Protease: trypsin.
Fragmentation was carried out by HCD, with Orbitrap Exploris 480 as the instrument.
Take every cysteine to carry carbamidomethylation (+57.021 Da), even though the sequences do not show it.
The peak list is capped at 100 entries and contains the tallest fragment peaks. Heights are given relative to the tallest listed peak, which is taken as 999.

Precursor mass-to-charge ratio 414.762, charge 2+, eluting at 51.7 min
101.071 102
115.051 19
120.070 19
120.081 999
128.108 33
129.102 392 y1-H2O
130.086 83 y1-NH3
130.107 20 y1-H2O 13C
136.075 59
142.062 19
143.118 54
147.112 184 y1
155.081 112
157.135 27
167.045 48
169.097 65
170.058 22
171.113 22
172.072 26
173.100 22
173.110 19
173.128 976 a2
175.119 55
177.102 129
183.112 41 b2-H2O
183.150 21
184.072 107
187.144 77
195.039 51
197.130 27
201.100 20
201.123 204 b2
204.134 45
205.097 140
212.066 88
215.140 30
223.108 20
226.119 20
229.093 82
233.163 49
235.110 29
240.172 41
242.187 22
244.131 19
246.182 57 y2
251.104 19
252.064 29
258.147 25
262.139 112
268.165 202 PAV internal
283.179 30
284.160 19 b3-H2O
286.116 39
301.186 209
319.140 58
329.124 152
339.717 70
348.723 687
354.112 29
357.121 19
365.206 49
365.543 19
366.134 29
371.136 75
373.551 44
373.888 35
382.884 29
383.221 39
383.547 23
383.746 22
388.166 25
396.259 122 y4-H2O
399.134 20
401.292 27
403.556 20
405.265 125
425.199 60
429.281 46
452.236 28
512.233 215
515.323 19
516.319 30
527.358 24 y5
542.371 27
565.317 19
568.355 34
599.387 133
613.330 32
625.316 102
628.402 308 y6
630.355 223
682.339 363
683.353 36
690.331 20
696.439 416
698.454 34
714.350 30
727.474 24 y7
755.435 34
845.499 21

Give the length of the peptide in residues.
The peptide has 8 residues.

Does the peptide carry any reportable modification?
No modification to report.

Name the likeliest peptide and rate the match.
TVTIPAVK
Confidence: high, 99%
Probably co-isolated: NNGFIPGIKPGK, 3+, precursor 414.57. Ions: y2 (204.134), b2 (229.093), b3 (286.116), y3 (301.186), y4 (429.281), y6 (599.387), y7 (696.439)